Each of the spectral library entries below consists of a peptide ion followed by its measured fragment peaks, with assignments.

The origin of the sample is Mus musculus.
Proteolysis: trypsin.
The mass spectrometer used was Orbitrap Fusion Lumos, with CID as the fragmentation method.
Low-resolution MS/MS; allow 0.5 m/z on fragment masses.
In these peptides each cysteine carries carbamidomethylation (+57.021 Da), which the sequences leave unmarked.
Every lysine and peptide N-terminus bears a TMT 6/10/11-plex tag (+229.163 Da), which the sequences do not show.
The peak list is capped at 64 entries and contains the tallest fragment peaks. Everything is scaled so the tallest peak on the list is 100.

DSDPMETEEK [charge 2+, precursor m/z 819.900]
<pre>
345.2[5] "b1"
376.3[6] "y1"
404.3[1]
432.3[4] "b2"
475.3[3]
505.4[6] "y2"
529.3[3] "b3-H2O"
546.4[3]
547.3[83] "b3"
548.3[6] "b3 M+1"
634.4[3] "y3"
688.5[2]
711.9[1]
735.5[10] "y4"
736.6[2] "y4 M+1"
739.0[2]
739.8[2]
741.5[3]
742.7[2]
747.2[2]
748.5[2]
761.6[1]
762.7[1]
765.7[1]
770.1[1]
771.1[2]
775.4[3] "b5"
779.3[2]
782.2[2]
783.3[2]
784.2[2]
787.3[2]
788.1[3]
789.3[2]
792.7[4]
793.5[2]
796.6[2]
798.1[3]
801.3[1]
801.9[4]
802.6[3]
811.1[5] "p-H2O 2+"
864.5[3] "y5"
904.5[6] "b6"
995.6[2]
1005.5[2] "b7"
1074.6[4] "y7-H2O"
1092.0[3]
1092.6[100] "y7"
1093.7[20] "y7 M+1"
1134.5[5] "b8"
1135.4[1] "b8 M+1"
1207.6[2] "y8"
1263.6[5] "b9"
1264.6[2] "b9 M+1"
1281.6[1]
1294.7[6] "y9"
1295.7[2] "y9 M+1"
1409.7[3]
1480.8[6]
1481.7[7]
1482.7[3]
1483.7[5]
1484.7[4]
</pre>
Match confidence: near certain, 99%